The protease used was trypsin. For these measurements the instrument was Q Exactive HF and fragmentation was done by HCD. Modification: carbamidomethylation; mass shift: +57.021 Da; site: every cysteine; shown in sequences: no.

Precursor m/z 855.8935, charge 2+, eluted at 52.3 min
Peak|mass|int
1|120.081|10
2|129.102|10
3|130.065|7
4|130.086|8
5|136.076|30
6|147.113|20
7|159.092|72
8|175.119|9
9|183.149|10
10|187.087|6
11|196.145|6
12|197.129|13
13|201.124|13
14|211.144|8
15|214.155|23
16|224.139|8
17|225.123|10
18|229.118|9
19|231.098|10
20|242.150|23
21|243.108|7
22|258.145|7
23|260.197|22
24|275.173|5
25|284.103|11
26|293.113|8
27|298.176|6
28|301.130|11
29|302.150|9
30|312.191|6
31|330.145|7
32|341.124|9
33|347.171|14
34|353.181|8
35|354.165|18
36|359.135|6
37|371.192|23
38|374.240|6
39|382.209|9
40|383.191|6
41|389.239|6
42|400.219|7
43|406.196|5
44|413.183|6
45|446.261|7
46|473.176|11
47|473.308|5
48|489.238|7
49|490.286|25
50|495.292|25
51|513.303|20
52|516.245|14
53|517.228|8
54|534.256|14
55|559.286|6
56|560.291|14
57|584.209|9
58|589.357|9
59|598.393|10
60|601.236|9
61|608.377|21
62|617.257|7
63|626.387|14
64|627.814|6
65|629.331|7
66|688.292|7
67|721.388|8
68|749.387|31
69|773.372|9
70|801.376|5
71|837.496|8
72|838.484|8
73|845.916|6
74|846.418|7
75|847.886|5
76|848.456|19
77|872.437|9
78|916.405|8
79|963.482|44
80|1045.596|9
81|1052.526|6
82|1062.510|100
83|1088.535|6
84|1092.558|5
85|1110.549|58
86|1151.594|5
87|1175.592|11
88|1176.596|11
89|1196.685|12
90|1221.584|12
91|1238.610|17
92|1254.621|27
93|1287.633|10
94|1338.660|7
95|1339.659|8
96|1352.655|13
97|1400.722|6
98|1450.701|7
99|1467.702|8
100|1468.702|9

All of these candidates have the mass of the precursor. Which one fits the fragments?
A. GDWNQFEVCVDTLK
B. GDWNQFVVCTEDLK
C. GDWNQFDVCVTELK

Option: C; peptide: GDWNQFDVCVTELK. Per candidate, the matched b and y ions number 9 for A, 9 for B and 14 for C.

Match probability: 0.99
Identified fragments: 159.09 W immonium | 1110.55 y9 | 963.48 y8 | 749.39 y6 | 490.29 y4 | 260.20 y2 | 147.11 y1 | 848.46 y7 | 1238.61 y10 | 1352.66 y11 | 1221.58 y10-NH3 | 473.18 b4 | 120.08 F immonium | 129.10 y1-H2O | 601.24 b5 | 341.12 b3-H2O | 589.36 y5 | 584.21 b5-NH3 | 130.09 y1-NH3 | 359.14 b3 | 389.24 y3